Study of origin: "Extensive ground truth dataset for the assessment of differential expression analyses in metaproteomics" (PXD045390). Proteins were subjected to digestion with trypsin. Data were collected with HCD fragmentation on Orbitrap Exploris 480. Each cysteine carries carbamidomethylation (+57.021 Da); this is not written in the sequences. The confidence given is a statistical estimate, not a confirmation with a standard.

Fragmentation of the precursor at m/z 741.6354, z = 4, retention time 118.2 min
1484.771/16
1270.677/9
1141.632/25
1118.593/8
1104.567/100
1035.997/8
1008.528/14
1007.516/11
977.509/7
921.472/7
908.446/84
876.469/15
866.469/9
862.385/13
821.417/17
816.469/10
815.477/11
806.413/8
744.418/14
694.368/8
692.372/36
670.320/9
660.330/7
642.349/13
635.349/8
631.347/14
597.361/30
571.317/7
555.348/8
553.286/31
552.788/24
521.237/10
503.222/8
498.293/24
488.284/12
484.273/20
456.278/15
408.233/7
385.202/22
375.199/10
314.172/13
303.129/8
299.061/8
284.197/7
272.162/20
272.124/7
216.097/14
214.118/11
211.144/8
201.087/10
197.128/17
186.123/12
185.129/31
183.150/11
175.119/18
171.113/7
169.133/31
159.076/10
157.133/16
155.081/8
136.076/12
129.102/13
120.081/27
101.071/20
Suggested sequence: SAILAVAGPINDDEIPLTNCDWVVRPK (0.90)
Modified residues: only the fixed ones
Monoisotopic mass: 2962.5222 Da
Precursor neutral mass: 2962.512 Da
Marked peaks: {"y1-H2O": 129.102, "b2": 159.076, "b3": 272.162, "b5": 456.278, "b6": 555.348, "y11 2+": 694.368, "y15 2+": 921.472, "y17 2+": 1035.997, "y12": 1484.771}
Another precursor seems to contribute: IAEALVFASSQPVSEGFLAER, 3+, precursor 741.05. Ions: y1 175.119, b2 185.129, b3 314.172, y3 375.199, y4 488.284, b5 498.293, b6 597.361, y5 635.349, y6 692.372, y7 821.417, y8 908.446, y9 1007.516, y10 1104.567